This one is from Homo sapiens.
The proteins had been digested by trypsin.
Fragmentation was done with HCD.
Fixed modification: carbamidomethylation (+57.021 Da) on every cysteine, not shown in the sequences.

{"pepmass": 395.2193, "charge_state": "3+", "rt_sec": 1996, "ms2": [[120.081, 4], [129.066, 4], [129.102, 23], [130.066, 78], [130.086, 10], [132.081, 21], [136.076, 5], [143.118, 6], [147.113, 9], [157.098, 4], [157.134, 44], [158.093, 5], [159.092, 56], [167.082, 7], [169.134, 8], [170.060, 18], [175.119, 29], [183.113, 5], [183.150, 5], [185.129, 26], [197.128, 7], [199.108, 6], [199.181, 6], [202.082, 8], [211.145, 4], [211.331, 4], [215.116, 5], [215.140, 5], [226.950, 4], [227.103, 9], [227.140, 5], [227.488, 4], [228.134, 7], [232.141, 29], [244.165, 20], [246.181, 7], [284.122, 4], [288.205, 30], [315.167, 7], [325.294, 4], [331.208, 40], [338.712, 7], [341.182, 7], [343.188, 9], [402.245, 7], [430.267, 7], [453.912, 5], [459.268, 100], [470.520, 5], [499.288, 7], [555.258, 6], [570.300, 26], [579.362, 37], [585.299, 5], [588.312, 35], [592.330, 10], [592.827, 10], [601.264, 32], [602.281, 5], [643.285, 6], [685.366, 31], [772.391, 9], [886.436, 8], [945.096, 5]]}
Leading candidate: ALINSPEGAVGR
Chance of being right: 0.99
Close rivals: none
Chemical formula: C50H86N16O17; Monoisotopic mass: 1182.6357 Da; Mass error: +0.3 ppm; Cleavages seen: 10 of 11; Source protein: Deoxyribonuclease-2-alpha (DNASE2, O00115); Residues: 66-77; Measured neutral mass: 1182.636 Da; Order not fixed by the main ion series: A1-L2
Matched peaks: y(5) = 459.27 | a(2) = 157.13 | y(3) = 331.21 | y(6) = 588.31 | y(7) = 685.37 | y(1) = 175.12 | y(2) = 232.14 | b(2) = 185.13 | y(6)-H2O = 570.30 | internal-VG-CO = 129.10 | p^2+ 13C = 592.83 | p^2+ = 592.33 | internal-PE = 227.10 | y(7)^2+ = 343.19 | y(8) = 772.39 | internal-NS = 202.08 | y(9) = 886.44 | y(4) = 402.25 | internal-INS = 315.17 | b(5) = 499.29 | internal-IN = 228.13 | internal-PE-CO = 199.11 | y(1)-NH3 = 158.09 | y(2)-NH3 = 215.12 | internal-VG = 157.10 | internal-GA = 129.07